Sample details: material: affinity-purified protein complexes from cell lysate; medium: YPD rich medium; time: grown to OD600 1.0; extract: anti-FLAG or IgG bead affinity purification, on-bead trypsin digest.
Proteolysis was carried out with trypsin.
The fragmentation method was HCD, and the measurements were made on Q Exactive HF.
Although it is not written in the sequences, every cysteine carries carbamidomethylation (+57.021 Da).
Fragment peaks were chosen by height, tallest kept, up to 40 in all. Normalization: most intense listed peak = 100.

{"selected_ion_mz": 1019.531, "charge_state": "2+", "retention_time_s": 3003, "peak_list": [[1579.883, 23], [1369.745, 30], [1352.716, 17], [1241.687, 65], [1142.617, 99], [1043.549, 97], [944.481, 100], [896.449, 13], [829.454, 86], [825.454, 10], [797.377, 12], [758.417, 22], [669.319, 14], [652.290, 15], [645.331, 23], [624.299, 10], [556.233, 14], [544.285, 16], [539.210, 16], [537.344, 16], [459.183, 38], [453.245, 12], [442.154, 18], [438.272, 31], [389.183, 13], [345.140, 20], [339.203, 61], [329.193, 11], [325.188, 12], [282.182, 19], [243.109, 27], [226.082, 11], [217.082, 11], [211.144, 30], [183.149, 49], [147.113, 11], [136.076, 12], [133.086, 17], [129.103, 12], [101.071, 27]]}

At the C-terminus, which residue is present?
It is arginine (R).

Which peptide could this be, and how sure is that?
TDQNPIQVVVDAITNTGPR
Match probability: 99%
Other possibilities: none found

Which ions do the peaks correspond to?
101.071 = imm(Q); 183.149 = internal PI-CO; 211.144 = internal PI; 217.082 = b2; 243.109 = internal QN; 325.188 = internal NPI; 329.193 = y3; 339.203 = internal PIQ; 345.140 = b3; 438.272 = internal PIQV; 442.154 = b4-NH3; 453.245 = internal QNPI; 459.183 = b4; 539.210 = b5-NH3; 544.285 = y5; 556.233 = b5; 645.331 = y6; 652.290 = b6-NH3; 669.319 = b6; 758.417 = y7; 797.377 = b7; 829.454 = y8; 896.449 = b8; 944.481 = y9; 1043.549 = y10; 1142.617 = y11; 1241.687 = y12; 1352.716 = y13-NH3; 1369.745 = y13; 1579.883 = y15

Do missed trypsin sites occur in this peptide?
None were missed.

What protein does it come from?
Small ribosomal subunit protein uS7 (RPS5, P26783), residues 125 to 143.

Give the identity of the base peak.
The ion observed at m/z 944.481 is y9. It represents the last 9 residues (DAITNTGPR), charge 1+.

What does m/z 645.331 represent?
It is y6 at m/z 645.331: the last 6 residues (TNTGPR), charge 1+.